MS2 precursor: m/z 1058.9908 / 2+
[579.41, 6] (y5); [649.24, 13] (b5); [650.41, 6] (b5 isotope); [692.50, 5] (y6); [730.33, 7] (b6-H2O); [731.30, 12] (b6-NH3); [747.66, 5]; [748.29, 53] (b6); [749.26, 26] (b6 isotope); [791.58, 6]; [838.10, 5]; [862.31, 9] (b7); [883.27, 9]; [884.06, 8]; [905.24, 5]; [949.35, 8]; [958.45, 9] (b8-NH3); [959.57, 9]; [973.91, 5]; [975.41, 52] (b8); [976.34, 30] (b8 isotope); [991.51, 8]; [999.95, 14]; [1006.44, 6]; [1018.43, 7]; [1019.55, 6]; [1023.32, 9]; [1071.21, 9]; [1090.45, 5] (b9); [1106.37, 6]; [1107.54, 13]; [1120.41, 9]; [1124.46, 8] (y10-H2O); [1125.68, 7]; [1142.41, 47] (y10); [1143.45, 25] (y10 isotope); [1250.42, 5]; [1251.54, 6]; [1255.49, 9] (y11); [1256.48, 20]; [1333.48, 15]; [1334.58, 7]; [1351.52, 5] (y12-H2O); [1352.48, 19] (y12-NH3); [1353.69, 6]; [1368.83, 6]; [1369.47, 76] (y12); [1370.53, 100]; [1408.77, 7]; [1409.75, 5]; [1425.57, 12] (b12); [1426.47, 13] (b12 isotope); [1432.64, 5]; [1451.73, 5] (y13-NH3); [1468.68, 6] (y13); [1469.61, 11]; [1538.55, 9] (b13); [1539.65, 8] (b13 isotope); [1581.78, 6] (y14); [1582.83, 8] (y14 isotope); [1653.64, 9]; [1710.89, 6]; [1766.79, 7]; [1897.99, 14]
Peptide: DEYQLVNIDDGYLNLMTT 90%
Elemental formula: C92H141N21O34S
Monoisotopic mass: 2115.9671 Da
Share of listed intensity explained: 56%
Bond coverage: 8 of 17
Precursor neutral mass: 2115.967 Da
Stretches of unproven order: D1-Q4, D10-Y12, N14-T18

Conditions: The sample analysed here came from Schizosaccharomyces pombe OY26. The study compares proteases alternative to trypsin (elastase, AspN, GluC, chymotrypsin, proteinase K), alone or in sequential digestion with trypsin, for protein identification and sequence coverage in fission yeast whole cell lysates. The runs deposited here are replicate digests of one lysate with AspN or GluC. Sample details: strain: oy26; material: whole cell lysate; extract: in-gel digest with AspN. Proteins were digested with Asp-N. Acquired on LTQ Orbitrap Elite with CID. Fragment masses are of low resolution, good to about 0.5 m/z.